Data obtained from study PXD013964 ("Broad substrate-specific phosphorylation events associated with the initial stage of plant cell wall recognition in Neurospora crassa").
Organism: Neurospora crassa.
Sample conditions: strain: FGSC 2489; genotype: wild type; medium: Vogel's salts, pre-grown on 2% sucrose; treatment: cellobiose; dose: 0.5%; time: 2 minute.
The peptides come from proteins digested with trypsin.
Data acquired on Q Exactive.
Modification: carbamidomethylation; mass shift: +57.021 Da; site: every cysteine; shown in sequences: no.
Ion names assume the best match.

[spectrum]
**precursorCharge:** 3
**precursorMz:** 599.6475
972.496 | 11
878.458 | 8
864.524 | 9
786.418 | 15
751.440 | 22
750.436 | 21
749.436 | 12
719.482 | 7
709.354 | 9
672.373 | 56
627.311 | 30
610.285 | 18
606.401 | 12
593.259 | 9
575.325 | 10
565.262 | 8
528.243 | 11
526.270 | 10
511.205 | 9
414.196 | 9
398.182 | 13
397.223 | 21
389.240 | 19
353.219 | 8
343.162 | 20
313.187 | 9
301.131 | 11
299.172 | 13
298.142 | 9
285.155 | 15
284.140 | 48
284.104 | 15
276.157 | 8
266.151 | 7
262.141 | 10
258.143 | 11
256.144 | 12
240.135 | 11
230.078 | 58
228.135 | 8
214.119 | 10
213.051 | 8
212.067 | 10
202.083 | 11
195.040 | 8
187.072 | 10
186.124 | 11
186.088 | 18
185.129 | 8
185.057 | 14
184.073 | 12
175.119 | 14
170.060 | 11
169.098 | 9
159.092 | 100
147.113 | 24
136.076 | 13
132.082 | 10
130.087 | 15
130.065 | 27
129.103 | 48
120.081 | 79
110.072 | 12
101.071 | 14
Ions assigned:
mz,ion
129.103,y1-18
130.087,y1-17
147.113,y1
159.092,immonium W
185.129,int. LA
186.088,int. AN
186.124,int. NV-28
202.083,a2
212.067,b2-18
213.051,b2-17
214.119,int. NV
228.135,int. NL
230.078,b2
256.144,int. PW-28
258.143,y2-18
276.157,y2
284.140,int. PW
285.155,int. ANV
299.172,int. NLA
301.131,int. WN
313.187,int. NVV
343.162,b3
389.240,y3
397.223,int. PWI
398.182,int. WNP
414.196,b4
526.270,int. PWIE
528.243,b5
575.325,y4
610.285,b6-17
627.311,b6
672.373,y5
709.354,b7-17
786.418,y6
972.496,y7
First choice: DNLANVVVWNPWIEK - very high, 99%
Mods: none | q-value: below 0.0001 | Source protein: Glucose-6-phosphate 1-epimerase (NCU02786, V5IRA9) | Observed mass: 1795.921 Da | Residues the ladder does not order: D1-N2